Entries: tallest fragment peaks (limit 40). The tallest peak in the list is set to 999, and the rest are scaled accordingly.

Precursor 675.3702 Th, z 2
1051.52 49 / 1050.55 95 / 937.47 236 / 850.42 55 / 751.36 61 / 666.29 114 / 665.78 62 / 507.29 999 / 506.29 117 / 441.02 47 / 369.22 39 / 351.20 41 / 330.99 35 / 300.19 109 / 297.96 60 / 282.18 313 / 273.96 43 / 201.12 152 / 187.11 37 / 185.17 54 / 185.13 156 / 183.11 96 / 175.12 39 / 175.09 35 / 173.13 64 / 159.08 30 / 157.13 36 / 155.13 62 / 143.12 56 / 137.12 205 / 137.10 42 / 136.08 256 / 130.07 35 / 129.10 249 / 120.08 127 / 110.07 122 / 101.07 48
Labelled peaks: 185.13: y1 +R[+10.0083], 507.29: y4 +PPQ, 751.36: y6 +ED, 850.42: y7 +V, 937.47: y8 +S, 1050.55: y9 +I, 201.12: b2 +LS, 300.19: b3 +V, 183.11: b2-18, 282.18: b3-18, 173.13: a2, 187.11: internal SV, 101.07: immonium Q
Call: LSVISVEDPPQR[+10.0083] (very high, 99%)
Cleavages seen: 7 of 11
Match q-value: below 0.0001
Precursor neutral mass: 1348.726 Da

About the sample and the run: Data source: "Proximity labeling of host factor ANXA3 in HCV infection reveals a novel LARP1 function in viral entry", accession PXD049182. Conditions of this sample: organism: Homo sapiens; hepatitis C virus; strain: Huh7.5; material: cell lysate streptavidin pull-down; extract: biotinylated proteins, streptavidin enrichment, in-gel trypsin digest. Protein cleavage by trypsin. Acquisition details: instrument Q Exactive, fragmentation HCD.